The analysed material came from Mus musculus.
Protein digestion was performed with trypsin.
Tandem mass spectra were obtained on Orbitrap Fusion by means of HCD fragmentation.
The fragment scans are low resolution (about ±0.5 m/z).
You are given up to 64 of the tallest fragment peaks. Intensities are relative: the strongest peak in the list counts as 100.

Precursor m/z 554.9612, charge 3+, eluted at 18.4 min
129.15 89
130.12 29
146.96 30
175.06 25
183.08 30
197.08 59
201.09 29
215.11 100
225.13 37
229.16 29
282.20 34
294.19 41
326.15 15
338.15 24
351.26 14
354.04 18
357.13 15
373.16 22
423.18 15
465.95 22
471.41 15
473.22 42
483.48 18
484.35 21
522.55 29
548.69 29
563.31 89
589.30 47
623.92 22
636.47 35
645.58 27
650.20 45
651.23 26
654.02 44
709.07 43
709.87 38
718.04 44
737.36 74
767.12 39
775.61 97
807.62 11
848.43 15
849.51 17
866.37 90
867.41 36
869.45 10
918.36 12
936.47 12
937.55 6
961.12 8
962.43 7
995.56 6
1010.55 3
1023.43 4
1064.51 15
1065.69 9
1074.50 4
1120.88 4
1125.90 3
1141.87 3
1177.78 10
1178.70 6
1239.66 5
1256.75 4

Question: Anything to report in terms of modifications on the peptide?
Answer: The answer is no.

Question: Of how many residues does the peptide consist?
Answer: 13 residues in total.

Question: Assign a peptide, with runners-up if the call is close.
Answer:
- LDQELKEQQKEFK - 99%

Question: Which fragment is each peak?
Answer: y1-H2O = 129.15, y1 = 146.96, a2 = 201.09, b2 = 229.16, y2 = 294.19, b3 = 357.13, y3 = 423.18, y9 2+ = 589.30, y10 2+ = 654.02, y11 2+ = 718.04, y12 2+ = 775.61, y6 = 807.62, y7 = 936.47, y7 iso1 = 937.55, y8 = 1064.51, y8 iso1 = 1065.69, y9 = 1177.78, y9 iso1 = 1178.70

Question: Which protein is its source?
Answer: C-Jun-amino-terminal kinase-interacting protein 4 (Spag9, Q58A65), residues 737 to 749.